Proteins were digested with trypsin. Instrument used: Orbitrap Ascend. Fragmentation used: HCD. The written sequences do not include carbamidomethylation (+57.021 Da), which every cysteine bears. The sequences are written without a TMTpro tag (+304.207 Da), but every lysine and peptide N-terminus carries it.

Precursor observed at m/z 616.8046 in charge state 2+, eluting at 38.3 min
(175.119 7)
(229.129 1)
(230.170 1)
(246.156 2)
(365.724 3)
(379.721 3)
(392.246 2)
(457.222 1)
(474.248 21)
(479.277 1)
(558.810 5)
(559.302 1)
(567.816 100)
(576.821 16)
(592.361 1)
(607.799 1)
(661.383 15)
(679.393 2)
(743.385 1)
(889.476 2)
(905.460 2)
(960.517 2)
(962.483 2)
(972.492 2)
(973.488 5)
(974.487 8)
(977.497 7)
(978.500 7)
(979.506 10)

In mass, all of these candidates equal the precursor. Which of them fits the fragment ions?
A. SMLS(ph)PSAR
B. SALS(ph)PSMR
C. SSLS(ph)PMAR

The peptide is SSLS(ph)PMAR (C). Matching b and y ions: 3 for A, 2 for B and 6 for C.

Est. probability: 99%
Fragment assignments: 175.119 y_1; 246.156 y_2; 474.248 y_4; 392.246 b_1; 479.277 b_2; 592.361 b_3; 229.129 y_2-NH3; 457.222 y_4-NH3; 743.385 y_7-H3PO4; 661.383 b_4-H3PO4; 889.476 b_6-H3PO4; 960.517 b_7-H3PO4; 567.816 parent-H3PO4²⁺; 607.799 parent-H2O²⁺